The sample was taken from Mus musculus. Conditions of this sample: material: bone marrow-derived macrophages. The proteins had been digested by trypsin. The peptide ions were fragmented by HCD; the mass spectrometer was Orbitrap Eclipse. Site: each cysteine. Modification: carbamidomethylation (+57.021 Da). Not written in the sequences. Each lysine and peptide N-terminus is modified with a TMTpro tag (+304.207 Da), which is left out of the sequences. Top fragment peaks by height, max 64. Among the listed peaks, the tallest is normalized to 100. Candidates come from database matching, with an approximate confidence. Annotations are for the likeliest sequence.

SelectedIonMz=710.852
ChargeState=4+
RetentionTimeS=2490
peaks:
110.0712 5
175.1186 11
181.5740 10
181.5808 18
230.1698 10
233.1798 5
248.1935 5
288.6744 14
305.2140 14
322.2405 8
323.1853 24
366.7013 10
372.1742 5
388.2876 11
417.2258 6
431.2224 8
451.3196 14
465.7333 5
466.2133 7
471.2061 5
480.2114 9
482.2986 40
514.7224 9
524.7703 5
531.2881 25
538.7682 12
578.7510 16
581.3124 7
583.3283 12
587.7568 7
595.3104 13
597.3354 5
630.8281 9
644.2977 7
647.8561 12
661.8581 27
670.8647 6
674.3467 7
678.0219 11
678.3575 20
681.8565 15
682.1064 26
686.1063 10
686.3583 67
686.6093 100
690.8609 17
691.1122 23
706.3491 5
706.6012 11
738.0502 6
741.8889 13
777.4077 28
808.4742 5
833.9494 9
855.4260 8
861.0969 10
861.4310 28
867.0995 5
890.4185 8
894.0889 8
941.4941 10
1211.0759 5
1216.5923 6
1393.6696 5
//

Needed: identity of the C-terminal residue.
Arginine [R].

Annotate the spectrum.
175.1186 y1 | 531.2881 y5 | 482.2986 y6²⁺ | 583.3283 y8²⁺ | 741.8889 y11²⁺ | 777.4077 y12²⁺ | 833.9494 y13²⁺ | 941.4941 y15²⁺ | 288.6744 b2²⁺ | 372.1742 b3²⁺ | 480.2114 b5²⁺ | 587.7568 b7²⁺ | 644.2977 b8²⁺ | 323.1853 b3-H3PO4²⁺ | 366.7013 b4-H3PO4²⁺ | 861.4310 b5-H3PO4 | 431.2224 b5-H3PO4²⁺ | 471.2061 b5-H2O²⁺ | 514.7224 b6-H2O²⁺ | 538.7682 b7-H3PO4²⁺ | 578.7510 b7-H2O²⁺ | 595.3104 b8-H3PO4²⁺ | 630.8281 b9-H3PO4²⁺ | 674.3467 b10-H3PO4²⁺ | 890.4185 b14-H3PO4²⁺ | 686.3583 p-H3PO4⁴⁺ | 706.3491 p-H2O⁴⁺ | 706.6012 p-NH3⁴⁺ | 305.2140 cleaved tag | 686.6093 p-H3PO4⁴⁺ M+1

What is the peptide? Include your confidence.
RDS[Phospho]SESQLASTESDKPTTGR (0.98)